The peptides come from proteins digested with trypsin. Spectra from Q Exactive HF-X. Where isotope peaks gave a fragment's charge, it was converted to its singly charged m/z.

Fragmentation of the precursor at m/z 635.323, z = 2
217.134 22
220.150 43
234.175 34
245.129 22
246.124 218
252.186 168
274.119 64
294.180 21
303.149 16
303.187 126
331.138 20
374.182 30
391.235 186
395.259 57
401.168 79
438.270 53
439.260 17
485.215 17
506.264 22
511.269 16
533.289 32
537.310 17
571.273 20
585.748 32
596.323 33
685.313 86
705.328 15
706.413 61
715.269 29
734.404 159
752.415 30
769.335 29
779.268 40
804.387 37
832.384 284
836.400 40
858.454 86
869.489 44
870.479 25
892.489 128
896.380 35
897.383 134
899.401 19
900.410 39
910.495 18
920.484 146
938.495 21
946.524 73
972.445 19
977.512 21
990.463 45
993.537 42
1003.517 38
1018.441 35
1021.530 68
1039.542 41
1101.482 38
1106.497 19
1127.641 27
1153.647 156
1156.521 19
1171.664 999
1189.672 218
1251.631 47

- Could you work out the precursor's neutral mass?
  First m/z − 1.00728, then × 2: 1268.631 Da.

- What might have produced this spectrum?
  R(+6)GT(ph)GINFWTK(+4)
Confidence: confident

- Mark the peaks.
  {"252.186": "y2 +TK(+4)", "438.270": "y3 +W", "869.489": "y7", "220.150": "b2 +R(+6)G", "401.168": "b3 +T(ph)", "571.273": "b5 +GI", "685.313": "b6 +N", "832.384": "b7 +F", "1018.441": "b8 +W", "234.175": "y2-H2O", "303.187": "b3-H3PO4", "734.404": "b7-H3PO4", "920.484": "b8-H3PO4", "1021.530": "b9-H3PO4", "1101.482": "b9-H2O", "511.269": "b9-H3PO4 2+", "804.387": "a7", "990.463": "a8"}

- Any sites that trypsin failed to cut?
  Missed sites: 0.

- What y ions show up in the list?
  y2, y3 and y7.

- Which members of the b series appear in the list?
  b2, b3, b5, b6, b7 and b8.

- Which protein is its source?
  Protein phosphatase 1 regulatory subunit 12B (PPP1R12B, O60237), residues 806 to 815.